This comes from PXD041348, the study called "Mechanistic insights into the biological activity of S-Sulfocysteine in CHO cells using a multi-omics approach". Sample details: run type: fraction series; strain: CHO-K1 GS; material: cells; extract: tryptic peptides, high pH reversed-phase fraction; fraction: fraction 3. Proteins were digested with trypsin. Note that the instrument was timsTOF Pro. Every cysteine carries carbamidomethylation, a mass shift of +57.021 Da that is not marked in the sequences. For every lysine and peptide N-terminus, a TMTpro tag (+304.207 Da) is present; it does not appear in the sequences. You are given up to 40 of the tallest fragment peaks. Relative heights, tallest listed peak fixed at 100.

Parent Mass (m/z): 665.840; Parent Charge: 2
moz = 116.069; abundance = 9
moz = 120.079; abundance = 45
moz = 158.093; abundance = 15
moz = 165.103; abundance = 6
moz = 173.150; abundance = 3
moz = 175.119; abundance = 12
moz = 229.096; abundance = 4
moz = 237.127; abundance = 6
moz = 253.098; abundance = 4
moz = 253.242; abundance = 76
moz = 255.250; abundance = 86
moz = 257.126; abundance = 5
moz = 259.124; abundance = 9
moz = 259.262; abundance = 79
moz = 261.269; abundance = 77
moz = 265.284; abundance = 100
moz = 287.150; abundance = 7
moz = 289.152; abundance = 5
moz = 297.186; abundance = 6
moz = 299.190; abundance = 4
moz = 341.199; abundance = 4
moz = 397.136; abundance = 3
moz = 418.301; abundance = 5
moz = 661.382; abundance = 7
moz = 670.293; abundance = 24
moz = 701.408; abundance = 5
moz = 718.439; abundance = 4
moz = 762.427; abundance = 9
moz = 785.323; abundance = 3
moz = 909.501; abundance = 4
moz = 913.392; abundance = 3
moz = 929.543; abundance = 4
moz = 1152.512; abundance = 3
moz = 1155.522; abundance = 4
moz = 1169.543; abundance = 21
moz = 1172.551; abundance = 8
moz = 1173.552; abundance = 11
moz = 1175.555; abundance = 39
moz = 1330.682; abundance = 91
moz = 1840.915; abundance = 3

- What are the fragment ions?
  175.119 (y1 +R); 670.293 (y5); 785.323 (y6 +D); 913.392 (y7 +Q); 418.301 (b1 +L); 661.382 (b3 +QD); 762.427 (b4 +T); 909.501 (b5 +F); 158.093 (y1-NH3); 1330.682 (parent); 120.079 (imm(F))

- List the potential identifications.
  {"LQDTFCSR": 0.99}

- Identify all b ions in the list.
  b1, b3, b4 and b5.

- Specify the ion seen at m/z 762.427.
  You are looking at b4 at m/z 762.427, which corresponds to the first 4 residues (LQDT), charge 1+.

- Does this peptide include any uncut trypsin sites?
  No missed sites.

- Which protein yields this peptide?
  Tether containing UBX domain for GLUT4-like isoform 1 (H671_7g18355, A0A061I0J4), residues 121 to 128; number of other genes with the same peptide: 1.